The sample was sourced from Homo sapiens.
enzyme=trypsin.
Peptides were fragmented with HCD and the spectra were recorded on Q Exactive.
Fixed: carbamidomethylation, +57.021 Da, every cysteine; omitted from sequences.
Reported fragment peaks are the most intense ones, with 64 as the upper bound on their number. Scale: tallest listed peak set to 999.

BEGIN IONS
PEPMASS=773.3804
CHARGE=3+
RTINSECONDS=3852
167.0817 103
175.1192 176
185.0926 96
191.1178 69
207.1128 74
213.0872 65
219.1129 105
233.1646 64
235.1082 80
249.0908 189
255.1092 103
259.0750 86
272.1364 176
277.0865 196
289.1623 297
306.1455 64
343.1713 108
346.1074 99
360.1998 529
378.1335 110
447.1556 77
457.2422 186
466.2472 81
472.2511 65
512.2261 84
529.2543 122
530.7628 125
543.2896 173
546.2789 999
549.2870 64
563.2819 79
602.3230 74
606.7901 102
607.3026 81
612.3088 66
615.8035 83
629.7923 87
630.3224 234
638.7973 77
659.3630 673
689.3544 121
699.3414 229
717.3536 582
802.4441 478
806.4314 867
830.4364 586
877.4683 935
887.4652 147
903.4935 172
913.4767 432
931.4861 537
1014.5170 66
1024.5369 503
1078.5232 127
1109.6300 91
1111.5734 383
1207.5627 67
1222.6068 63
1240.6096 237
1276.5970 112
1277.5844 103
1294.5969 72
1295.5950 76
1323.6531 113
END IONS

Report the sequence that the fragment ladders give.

For precursor m/z 773.3804 and charge 3+: neutral mass 2317.119 Da.

y ladder (C-terminus first), start = water + proton (19.018):
y1 175.1192: +156.1014 = R
y? 289.1623: +114.0431 = a mass that would fit N, or G + G
y? 360.1998: +71.0375 = A
y? 546.2789: +186.0791 = W
y? 659.3630: +113.0841 = L/I
y? 806.4314: +147.0684 = F
y? 877.4683: +71.0369 = A
y? 1024.5369: +147.0686 = F
y? 1111.5734: +87.0365 = S
y? 1240.6096: +129.0362 = E
What remains between the final y ion and the whole peptide (MH+)? 1077.52 = a stretch of undetermined residues

b ions: N-terminus first, starting mass one proton (1.007):
b2 272.1364: +271.1291 = possibly D + R
b4 472.2511: +200.1147 = possibly L/I + S, or T + V
b5 543.2896: +71.0385 = A
b6 630.3224: +87.0328 = S
b7 717.3536: +87.0312 = S
b8 830.4364: +113.0828 = L/I
b9 931.4861: +101.0497 = T
b10 1078.5232: +147.0371 = M(+15.99)
b11 1207.5627: +129.0395 = E
b12 1294.5969: +87.0342 = S

Putting the steps together: <271.1291><200.1147>ASSLTM(ox)ESFAFLWA<114.0431>R. This is not a full sequence. I and L are not distinguished.

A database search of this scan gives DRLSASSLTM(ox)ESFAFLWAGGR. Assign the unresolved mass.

DR accounts for the 271.1291 gap (calc. 271.128).
LS accounts for the 200.1147 gap (calc. 200.116).
GG accounts for the 114.0431 gap (calc. 114.043).
Total: 2317.116 Da calculated, 2317.119 Da from the precursor.

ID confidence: high, 99%
Peak assignments: [(546.2789, "y5"), (877.4683, "y8"), (806.4314, "y7"), (659.3630, "y6"), (830.4364, "b8"), (717.3536, "b7"), (931.4861, "b9"), (360.1998, "y4"), (1024.5369, "y9"), (802.4441, "a8"), (913.4767, "b9-H2O"), (1111.5734, "y10"), (289.1623, "y3"), (1240.6096, "y11"), (630.3224, "b6"), (699.3414, "b7-H2O"), (277.0865, "internal M(ox)E"), (249.0908, "internal TM(ox)"), (457.2422, "b9-H2O^2+"), (175.1192, "y1"), (272.1364, "b2"), (543.2896, "b5"), (903.4935, "a9"), (1078.5232, "b10"), (530.7628, "b10-H2O^2+"), (529.2543, "y5-NH3"), (689.3544, "a7"), (1323.6531, "y12-CH4SO"), (1276.5970, "b12-H2O"), (378.1335, "internal TM(ox)E"), (343.1713, "y4-NH3"), (219.1129, "internal FA"), (255.1092, "b2-NH3"), (259.0750, "internal M(ox)E-H2O"), (466.2472, "b9^2+"), (235.1082, "internal SF"), (638.7973, "b12-H2O^2+"), (1295.5950, "b12 isotope"), (207.1128, "internal SF-CO"), (602.3230, "a6"), (1294.5969, "b12"), (191.1178, "internal FA-CO"), (1207.5627, "b11"), (612.3088, "b6-H2O"), (1014.5170, "b10-CH4SO"), (472.2511, "b4"), (306.1455, "internal SFA"), (1222.6068, "y11-H2O")]